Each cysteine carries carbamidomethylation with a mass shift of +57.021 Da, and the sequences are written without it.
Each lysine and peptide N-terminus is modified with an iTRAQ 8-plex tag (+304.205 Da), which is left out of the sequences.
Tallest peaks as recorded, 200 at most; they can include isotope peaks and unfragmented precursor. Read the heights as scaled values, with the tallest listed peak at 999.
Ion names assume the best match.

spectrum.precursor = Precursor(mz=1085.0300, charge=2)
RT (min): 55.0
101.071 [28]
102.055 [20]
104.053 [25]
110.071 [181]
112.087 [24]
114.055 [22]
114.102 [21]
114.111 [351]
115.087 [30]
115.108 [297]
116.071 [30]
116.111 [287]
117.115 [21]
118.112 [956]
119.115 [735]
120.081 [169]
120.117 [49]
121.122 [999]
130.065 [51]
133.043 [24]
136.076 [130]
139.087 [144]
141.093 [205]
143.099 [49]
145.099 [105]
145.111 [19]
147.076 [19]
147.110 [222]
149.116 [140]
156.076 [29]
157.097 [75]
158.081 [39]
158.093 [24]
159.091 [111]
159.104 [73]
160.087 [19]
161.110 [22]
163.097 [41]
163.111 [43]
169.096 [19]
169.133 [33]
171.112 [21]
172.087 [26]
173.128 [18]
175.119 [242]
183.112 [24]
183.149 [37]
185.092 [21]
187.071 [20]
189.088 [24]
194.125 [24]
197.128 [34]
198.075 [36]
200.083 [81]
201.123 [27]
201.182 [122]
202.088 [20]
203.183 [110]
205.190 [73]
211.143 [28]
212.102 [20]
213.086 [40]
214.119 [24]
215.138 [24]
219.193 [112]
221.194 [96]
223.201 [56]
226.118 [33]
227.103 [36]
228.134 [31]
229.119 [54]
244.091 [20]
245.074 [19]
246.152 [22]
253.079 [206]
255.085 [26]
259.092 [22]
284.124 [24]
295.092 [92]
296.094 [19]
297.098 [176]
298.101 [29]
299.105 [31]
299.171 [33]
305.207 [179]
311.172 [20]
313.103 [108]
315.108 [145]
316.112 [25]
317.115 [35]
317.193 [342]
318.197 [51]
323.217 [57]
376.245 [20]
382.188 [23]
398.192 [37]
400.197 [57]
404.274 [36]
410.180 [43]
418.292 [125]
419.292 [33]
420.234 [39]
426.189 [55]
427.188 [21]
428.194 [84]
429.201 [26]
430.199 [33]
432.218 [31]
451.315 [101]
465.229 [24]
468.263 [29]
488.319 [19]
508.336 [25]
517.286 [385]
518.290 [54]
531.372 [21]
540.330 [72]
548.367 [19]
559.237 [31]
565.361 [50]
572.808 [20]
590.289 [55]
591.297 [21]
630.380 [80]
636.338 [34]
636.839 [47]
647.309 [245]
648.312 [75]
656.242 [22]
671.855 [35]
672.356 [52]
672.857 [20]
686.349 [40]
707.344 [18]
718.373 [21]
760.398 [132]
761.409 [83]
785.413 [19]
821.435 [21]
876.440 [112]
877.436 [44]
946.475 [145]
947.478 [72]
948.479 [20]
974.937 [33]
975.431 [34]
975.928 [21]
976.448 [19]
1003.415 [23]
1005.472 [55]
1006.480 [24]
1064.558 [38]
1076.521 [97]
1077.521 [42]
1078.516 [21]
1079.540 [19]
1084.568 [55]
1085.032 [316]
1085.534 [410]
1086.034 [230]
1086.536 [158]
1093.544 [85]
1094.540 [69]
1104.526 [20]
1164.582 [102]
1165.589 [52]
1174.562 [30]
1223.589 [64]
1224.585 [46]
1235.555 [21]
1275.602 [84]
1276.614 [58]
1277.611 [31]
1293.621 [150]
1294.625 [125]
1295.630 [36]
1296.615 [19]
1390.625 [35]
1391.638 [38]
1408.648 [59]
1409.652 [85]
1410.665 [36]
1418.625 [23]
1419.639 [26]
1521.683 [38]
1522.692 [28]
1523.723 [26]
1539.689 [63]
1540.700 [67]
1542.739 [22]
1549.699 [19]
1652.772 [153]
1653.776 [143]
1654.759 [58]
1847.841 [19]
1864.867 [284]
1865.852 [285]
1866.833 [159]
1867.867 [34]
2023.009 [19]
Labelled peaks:
175.12: y1
246.15: y2
317.19: y3
432.22: y4
590.29: y6
647.31: y7
760.40: y8
946.48: y9
1093.54: y10
1164.58: y11
1293.62: y12
1408.65: y13
1539.69: y14
1652.77: y15
517.29: b2
630.38: b3
876.44: b5
1076.52: b7
1223.59: b8
158.09: y1-17
465.23: y9-17^2+
1275.60: y12-18
1390.63: y13-18
1521.68: y14-18
1085.03: prec^2+
228.13: internal-IGG
298.10: internal-DEA-18
316.11: internal-DEA
102.06: immonium E
104.05: immonium M
112.09: immonium R-17
159.09: immonium W
114.10: reporter
114.11: reporter
115.11: reporter
116.11: reporter
117.12: reporter
118.11: reporter
119.12: reporter
120.12: reporter
121.12: reporter
318.20: y3 M+1
518.29: b2 M+1
591.30: y6 M+1
648.31: y7 M+1
947.48: y9 M+1
948.48: y9 M+2
1077.52: b7 M+1
1078.52: b7 M+2
1085.53: prec^2+ M+1
1086.03: prec^2+ M+2
1086.54: prec^2+ M+3
1094.54: y10 M+1
1165.59: y11 M+1
1224.59: b8 M+1
1276.61: y12-18 M+1
1277.61: y12-18 M+2
1294.63: y12 M+1
1295.63: y12 M+2
1391.64: y13-18 M+1
1409.65: y13 M+1
1410.67: y13 M+2
1522.69: y14-18 M+1
1540.70: y14 M+1
1653.78: y15 M+1
What it could be:
  PDLMDEAFWIGGTDAAR, 0.99
Formula: C89[13C]7H145N24[15N]O30S; Theoretical neutral mass: 2168.0515 Da; Explained intensity: 55%; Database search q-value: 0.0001; Neutral mass: 2168.045 Da; Peptide ends: one end was not made by the enzyme; Order not fixed by the main ion series: P1-D2, G12-T13

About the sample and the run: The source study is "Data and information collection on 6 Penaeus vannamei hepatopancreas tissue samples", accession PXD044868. Biological source: Penaeus vannamei. The sample: material: hepatopancreas; treatment: white spot syndrome virus infection; time: 12 h post infection. For digestion, trypsin was used. Instrument used: Q Exactive HF.